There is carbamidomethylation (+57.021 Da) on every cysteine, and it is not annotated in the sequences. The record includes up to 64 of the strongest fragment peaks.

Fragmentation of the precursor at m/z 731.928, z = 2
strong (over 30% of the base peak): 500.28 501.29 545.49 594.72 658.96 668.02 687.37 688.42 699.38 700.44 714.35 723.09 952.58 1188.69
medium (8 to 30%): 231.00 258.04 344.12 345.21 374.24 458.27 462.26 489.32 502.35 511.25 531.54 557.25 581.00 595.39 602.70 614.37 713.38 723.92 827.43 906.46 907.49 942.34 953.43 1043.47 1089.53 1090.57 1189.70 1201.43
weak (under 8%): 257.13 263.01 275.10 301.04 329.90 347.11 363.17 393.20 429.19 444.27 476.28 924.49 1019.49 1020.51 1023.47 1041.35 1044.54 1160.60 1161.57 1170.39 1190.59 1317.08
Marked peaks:
275.10  y2 +QK
374.24  y3 +V
511.25  y4 +H
906.46  y8
1019.49  y9 +L
444.27  b4
557.25  b5 +L
614.37  b6 +G
952.58  b9 +LPQ
1089.53  b10 +H
545.49  b10++
1188.69  b11 +V
594.72  b11++
658.96  b12++ +Q
257.13  y2-H2O
258.04  y2-NH3
924.49  a9
1160.60  a11
723.09  prec-H2O++
953.43  b9 iso1
1020.51  y9 iso1
1090.57  b10 iso1
1189.70  b11 iso1
Suggested sequence: RSTVLGLPQHVQK
P(correct): 0.99
Mods: none; Chemical formula: C64H111N21O18; Measured neutral mass: 1461.841 Da

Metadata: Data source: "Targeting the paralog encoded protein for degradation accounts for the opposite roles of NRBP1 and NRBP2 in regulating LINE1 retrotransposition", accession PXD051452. Sampled organism(s): Homo sapiens. Recorded for this sample: strain: MCF-7; material: cells; extract: immunoprecipitate, in-gel trypsin digest. Proteins were subjected to digestion with trypsin. MS2 resolution: low (0.5 m/z tolerance).